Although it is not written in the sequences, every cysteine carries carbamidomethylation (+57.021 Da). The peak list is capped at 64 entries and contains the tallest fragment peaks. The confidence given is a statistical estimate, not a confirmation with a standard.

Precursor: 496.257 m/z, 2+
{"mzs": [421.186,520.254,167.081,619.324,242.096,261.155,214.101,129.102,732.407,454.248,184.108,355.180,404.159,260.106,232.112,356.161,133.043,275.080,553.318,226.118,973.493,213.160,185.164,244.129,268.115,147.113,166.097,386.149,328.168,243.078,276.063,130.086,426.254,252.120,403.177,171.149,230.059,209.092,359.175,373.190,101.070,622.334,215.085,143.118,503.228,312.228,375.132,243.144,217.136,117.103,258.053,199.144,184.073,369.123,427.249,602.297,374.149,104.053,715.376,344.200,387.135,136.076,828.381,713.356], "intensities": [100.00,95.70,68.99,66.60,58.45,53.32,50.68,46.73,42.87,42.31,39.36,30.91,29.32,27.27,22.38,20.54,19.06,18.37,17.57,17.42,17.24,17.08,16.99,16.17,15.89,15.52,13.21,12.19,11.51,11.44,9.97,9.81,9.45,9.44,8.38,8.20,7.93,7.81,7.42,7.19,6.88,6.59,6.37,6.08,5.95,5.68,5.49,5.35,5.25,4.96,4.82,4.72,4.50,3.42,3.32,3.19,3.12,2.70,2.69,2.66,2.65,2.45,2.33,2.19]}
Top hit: QMIVVCNK
Certainty: near certain, 99%
Alternative assignments: none
PTMs: only the fixed ones | Elemental formula: C41H74N12O12S2 | Share of listed intensity explained: 72% | Cleavages seen: 6 of 7 | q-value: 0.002 | Order not shown by the fragments: Q1-M2
Marked peaks: a1+ at 101.070 | imm M at 104.053 | y1-H2O+ at 129.102 | y1-NH3+ at 130.086 | imm C(cam) at 133.043 | y1+ at 147.113 | VV-CO internal at 171.149 | IV-CO internal at 185.164 | VV internal at 199.144 | IV internal at 213.160 | a2+ at 232.112 | b2-H2O+ at 242.096 | b2-NH3+ at 243.078 | y2-H2O+ at 243.144 | y2-NH3+ at 244.129 | y4-NH3++ at 252.120 | b2+ at 260.106 | y2+ at 261.155 | CN internal at 275.080 | IVV internal at 312.228 | MIV internal at 344.200 | b3-H2O+ at 355.180 | b3-NH3+ at 356.161 | VVC internal at 359.175 | b3+ at 373.190 | VCN internal at 374.149 | y3-H2O+ at 403.177 | y3-NH3+ at 404.159 | y3+ at 421.186 | b4-H2O+ at 454.248 | y4-NH3+ at 503.228 | y4+ at 520.254 | b5-H2O+ at 553.318 | y5-NH3+ at 602.297 | y5+ at 619.324 | y6-NH3+ at 715.376 | y6+ at 732.407 | b7-NH3+ at 828.381

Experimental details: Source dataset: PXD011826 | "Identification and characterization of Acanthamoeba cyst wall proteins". Sample from Acanthamoeba castellanii str. Neff. Cysts bead-beaten, cyst walls purified on Percoll gradient and membrane filtration, reduced, alkylated, trypsin or chymotrypsin digestion; C18 nanoUPLC, 2-40% ACN gradient 40 or 90 min, Q Exactive or Q Exactive HF, data-dependent. Recorded for this sample: strain: Neff; material: purified mature cyst walls. Digested with trypsin.